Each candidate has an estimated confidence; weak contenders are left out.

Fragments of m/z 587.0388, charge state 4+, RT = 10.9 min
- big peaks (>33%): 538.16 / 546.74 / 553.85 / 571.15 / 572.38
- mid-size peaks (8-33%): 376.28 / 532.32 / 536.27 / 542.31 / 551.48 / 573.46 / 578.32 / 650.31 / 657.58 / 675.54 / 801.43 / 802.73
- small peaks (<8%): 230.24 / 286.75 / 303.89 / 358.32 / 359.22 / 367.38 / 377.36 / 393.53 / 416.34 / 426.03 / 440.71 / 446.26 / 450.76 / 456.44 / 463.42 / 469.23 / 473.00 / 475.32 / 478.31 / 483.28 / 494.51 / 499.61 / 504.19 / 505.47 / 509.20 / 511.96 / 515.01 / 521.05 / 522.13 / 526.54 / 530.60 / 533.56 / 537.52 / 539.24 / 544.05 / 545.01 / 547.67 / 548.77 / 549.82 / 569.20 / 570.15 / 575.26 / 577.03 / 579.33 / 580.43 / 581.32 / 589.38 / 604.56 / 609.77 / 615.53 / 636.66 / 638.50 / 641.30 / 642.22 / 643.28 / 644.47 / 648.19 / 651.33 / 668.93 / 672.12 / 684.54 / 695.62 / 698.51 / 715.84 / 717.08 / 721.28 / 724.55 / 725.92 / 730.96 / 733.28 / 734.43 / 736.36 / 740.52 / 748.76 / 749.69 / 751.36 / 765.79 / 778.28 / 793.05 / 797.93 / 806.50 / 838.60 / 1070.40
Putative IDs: {"[+229.1629]-SVYATM[+15.9949]GDHENRS[+79.9663]PVK[+229.1629]": "99%"}
Modified residues: a TMT 6/10/11-plex tag on the N-terminus, oxidation on M6, phosphorylation on S13 and a TMT 6/10/11-plex tag on K16 | Elemental formula: C91[13C]8H160N25[15N]2O34PS | Theoretical neutral mass: 2344.1288 Da | Backbone bonds with an ion: 6 of 15 | Protein's organism: Homo sapiens | Stretches of unproven order: S1-V2, Y3-A4, M6-D8, H9-P14
Explained peaks:
y1	376.28
y1 M+1	377.36
b2	416.34
y2	475.32
y11^3	532.32
a3	551.48
b4	650.31
b4 M+1	651.33
b15^3	657.58
y10-H3PO4^2	675.54
b5	751.36
b13-H3PO4^2	838.60
b8	1070.40

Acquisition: The specimen is from Homo sapiens. Nuclear/cytosolic fractionation; LysC/trypsin digestion, TMT labelling and pooling, Fe-NTA phosphopeptide enrichment, high-pH reversed-phase fractionation (6 fractions); nanoLC on Accucore150 C18, Orbitrap Fusion Lumos, SPS-MS3 TMT. Recorded for this sample: strain: HEK293T; material: cells; extract: phosphopeptide enrichment (Fe-NTA); fraction: 5. The peptides come from proteins digested with trypsin. Tandem mass spectra were obtained on Orbitrap Fusion Lumos by means of CID fragmentation. Fragment masses are of low resolution, good to about 0.5 m/z.